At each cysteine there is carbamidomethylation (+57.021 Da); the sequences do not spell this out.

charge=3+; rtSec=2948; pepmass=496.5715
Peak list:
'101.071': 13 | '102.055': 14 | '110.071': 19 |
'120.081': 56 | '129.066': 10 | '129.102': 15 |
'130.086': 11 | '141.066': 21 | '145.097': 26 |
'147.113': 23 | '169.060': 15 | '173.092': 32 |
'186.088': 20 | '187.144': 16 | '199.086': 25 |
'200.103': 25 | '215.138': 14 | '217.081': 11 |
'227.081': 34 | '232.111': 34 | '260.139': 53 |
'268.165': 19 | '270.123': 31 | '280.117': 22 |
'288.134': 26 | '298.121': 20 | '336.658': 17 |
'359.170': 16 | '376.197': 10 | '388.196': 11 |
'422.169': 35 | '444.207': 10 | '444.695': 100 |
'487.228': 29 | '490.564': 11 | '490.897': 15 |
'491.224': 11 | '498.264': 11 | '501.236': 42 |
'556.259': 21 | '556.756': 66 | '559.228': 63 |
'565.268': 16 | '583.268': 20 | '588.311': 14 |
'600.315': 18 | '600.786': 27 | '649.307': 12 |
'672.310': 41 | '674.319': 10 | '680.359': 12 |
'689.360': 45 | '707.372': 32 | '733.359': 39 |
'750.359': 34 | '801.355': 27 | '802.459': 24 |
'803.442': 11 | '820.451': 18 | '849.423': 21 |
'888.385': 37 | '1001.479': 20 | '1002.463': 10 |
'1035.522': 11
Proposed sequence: GT[Dehydrated]FAQLSELHCDK (0.90)
Molecular formula: C64H98N18O21S | Calculated monoisotopic mass: 1486.6875 Da | Error: +3.5 ppm | Intensity explained: 61% | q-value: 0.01 | Residues whose order the peaks leave open: G1-T2, C11-D12
Assignments:
m/z 101.071: Imm-Q
m/z 102.055: Imm-E
m/z 110.071: Imm-H
m/z 120.081: Imm-F
m/z 129.102: y(1)-H2O
m/z 130.086: y(1)-NH3
m/z 141.066: b(2)
m/z 147.113: y(1)
m/z 200.103: internal-AQ
m/z 217.081: internal-SE
m/z 260.139: a(3)
m/z 270.123: b(3)-H2O
m/z 280.117: y(4)++
m/z 288.134: b(3)
m/z 336.658: y(5)++
m/z 359.170: b(4)
m/z 422.169: y(3)
m/z 444.695: y(7)++
m/z 487.228: b(5)
m/z 490.564: precursor-H2O+++
m/z 490.897: precursor-NH3+++
m/z 501.236: y(8)++
m/z 556.259: y(9)-H2O++
m/z 556.756: y(9)-NH3++
m/z 559.228: y(4)
m/z 565.268: y(9)++
m/z 600.315: b(6)
m/z 600.786: y(10)++
m/z 672.310: y(5)
m/z 674.319: y(11)++
m/z 801.355: y(6)
m/z 888.385: y(7)
m/z 1001.479: y(8)

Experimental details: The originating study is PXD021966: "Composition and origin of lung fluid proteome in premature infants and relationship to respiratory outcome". The material is from Homo sapiens. The enzyme used for digestion was trypsin. MS/MS on Q Exactive, fragmentation by HCD.